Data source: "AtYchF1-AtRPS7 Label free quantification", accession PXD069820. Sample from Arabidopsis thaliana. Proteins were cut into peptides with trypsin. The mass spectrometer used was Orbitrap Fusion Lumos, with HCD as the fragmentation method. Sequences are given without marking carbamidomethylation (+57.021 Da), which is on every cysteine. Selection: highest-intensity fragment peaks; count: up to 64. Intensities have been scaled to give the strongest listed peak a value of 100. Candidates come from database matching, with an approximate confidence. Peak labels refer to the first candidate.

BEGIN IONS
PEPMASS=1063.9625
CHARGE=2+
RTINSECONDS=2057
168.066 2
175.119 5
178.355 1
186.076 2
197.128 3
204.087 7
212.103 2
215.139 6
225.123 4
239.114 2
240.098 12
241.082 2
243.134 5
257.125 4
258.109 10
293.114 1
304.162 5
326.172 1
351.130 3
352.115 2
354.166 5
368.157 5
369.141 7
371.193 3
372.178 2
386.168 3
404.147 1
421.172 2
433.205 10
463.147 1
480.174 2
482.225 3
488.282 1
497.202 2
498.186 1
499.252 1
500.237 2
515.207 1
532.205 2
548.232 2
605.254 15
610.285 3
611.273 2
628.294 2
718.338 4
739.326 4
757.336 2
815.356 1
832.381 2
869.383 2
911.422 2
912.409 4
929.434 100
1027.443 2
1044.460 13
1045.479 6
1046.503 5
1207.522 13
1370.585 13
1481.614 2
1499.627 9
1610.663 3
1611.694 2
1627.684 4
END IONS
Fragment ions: 175.119 (y(1)+) | 212.103 (int(PN)) | 215.139 (a(2)+) | 225.123 (b(2)-H2O+) | 240.098 (int(EQ-H2O)) | 243.134 (b(2)+) | 257.125 (int(QQ)) | 258.109 (int(EQ)) | 293.114 (int(EY)) | 304.162 (y(2)+) | 354.166 (b(3)-H2O+) | 368.157 (int(EQQ-H2O)) | 371.193 (int(LEQ)) | 372.178 (b(3)+) | 386.168 (int(EQQ)) | 421.172 (int(QEY)) | 433.205 (y(3)+) | 482.225 (b(4)-H2O+) | 499.252 (int(LEQQ)) | 500.237 (b(4)+) | 515.207 (int(EQQE)) | 548.232 (y(4)+) | 605.254 (y(5)+) | 610.285 (b(5)-H2O+) | 611.273 (b(5)-NH3+) | 628.294 (b(5)+) | 718.338 (y(6)+) | 739.326 (b(6)-H2O+) | 757.336 (b(6)+) | 815.356 (y(7)-NH3+) | 832.381 (y(7)+) | 911.422 (y(8)-H2O+) | 912.409 (y(8)-NH3+) | 929.434 (y(8)+) | 1027.443 (y(9)-NH3+) | 1044.460 (y(9)+) | 1207.522 (y(10)+) | 1370.585 (y(11)+) | 1481.614 (y(12)-H2O+) | 1499.627 (y(12)+) | 1610.663 (y(13)-NH3+) | 1627.684 (y(13)+)
Best match: ELEQQEYYDPNIGDEER - 99%
PTMs: none
Chemical formula: C90H131N23O37
Monoisotopic mass: 2125.9076 Da
Backbone bonds with an ion: 15 of 16
Precursor neutral mass: 2125.910 Da
Order not fixed by the main ion series: E1-L2